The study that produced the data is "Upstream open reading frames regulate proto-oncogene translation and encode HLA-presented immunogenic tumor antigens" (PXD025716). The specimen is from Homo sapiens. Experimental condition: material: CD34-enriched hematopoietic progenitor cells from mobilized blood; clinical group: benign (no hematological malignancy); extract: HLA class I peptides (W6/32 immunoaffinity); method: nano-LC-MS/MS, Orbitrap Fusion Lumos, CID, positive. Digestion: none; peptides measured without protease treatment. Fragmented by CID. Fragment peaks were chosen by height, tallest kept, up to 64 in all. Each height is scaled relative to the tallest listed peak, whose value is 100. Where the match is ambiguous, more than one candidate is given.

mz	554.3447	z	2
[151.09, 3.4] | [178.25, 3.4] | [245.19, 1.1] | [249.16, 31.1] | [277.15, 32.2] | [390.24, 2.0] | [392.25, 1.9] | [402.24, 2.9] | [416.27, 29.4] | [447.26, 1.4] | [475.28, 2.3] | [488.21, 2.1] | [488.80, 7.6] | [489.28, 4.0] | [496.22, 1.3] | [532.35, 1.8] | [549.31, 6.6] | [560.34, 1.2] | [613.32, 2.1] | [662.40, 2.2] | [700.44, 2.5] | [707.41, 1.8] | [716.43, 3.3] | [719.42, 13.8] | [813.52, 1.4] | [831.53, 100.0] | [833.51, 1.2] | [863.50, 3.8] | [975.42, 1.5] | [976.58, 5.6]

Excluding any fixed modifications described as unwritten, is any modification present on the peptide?
Negative.

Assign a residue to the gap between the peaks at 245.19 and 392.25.
The gap comes to 147.06. The residue that fits is phenylalanine (F), residue mass 147.07.

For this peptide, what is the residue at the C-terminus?
Leucine or isoleucine (L/I)

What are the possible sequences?
LYPKTLFLL - confident

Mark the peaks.
y2 at 245.19; y3 at 392.25; y7 at 831.53; y7 2+ at 416.27; b2 at 277.15; b6 at 716.43; b7 at 863.50; b8 at 976.58; b8 2+ at 488.80; y7-H2O at 813.52; a2 at 249.16; internal-PKTLFL at 700.44
Apparently also in the isolation window: LYLGLFNRL (2+, m/z 554.83): b3 at 390.24; y3 at 402.24; b4 at 447.26; y4 at 549.31; b5 at 560.34; y5 at 662.40; b6 at 707.41; y6 at 719.42